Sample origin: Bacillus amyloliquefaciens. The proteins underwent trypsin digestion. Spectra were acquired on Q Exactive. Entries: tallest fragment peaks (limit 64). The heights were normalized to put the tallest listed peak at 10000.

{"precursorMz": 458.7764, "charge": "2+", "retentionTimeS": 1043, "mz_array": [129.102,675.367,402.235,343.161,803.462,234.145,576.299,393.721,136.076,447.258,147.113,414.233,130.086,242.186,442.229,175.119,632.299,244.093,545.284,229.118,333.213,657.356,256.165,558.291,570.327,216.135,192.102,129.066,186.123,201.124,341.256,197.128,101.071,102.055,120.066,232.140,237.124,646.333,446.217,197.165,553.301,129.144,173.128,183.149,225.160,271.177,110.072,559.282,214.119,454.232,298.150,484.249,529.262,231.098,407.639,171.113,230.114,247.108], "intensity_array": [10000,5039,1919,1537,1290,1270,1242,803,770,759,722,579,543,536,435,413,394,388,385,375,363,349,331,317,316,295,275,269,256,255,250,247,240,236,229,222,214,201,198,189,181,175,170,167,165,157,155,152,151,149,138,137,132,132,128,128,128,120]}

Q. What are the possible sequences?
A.
- IKVENVSK | 99%

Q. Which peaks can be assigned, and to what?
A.
y1-H2O 129.102
y6 675.367
y7^2+ 402.235
internal VEN 343.161
y7 803.462
y2 234.145
y5 576.299
y7-NH3^2+ 393.721
y4 447.258
y1 147.113
y1-NH3 130.086
b2 242.186
internal VENV 442.229
internal EN 244.093
internal VE 229.118
y3 333.213
y6-H2O 657.356
y5-H2O 558.291
y2-H2O 216.135
internal NV-CO 186.123
internal VE-CO 201.124
b3 341.256
imm. E 102.055
b2-NH3 225.160
internal NV 214.119

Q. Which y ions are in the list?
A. y1, y2, y3, y4, y5, y6 and y7.

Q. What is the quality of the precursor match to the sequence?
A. The m/z should be 458.7767 in theory, so the error is -0.7 ppm.